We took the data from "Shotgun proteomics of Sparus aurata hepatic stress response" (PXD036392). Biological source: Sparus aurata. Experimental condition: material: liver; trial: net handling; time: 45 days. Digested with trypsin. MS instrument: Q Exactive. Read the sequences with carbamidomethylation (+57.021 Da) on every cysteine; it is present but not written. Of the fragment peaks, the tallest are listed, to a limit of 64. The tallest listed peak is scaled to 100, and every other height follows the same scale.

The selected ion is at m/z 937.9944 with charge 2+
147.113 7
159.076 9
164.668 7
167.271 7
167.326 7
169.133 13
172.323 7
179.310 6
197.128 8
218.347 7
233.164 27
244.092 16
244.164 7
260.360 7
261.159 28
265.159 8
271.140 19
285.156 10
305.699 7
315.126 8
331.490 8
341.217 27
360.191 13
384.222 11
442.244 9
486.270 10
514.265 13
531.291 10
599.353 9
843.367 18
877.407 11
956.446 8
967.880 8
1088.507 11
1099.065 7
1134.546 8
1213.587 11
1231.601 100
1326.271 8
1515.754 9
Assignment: LFVGNLPTGVTEEELEK
Match probability: 0.90
Elemental formula: C84H135N19O29
Mass error: +3.7 ppm
Protein's organism: Sparus aurata
Observed mass: 1873.974 Da
Order not fixed by the main ion series: L1-F2, G4-N5, T8-V10, T11-E16
Peak annotations: {"147.11": "y_1 +K", "877.41": "y_7", "1134.55": "y_10 +TGV", "1231.60": "y_11 +P", "1515.75": "y_14 +GNL", "261.16": "b_2 +LF", "531.29": "b_5 +VGN", "1213.59": "y_11-H2O", "514.27": "b_5-NH3", "233.16": "a_2", "159.08": "int TG", "271.14": "int VGN", "285.16": "int GNL", "384.22": "int VGNL"}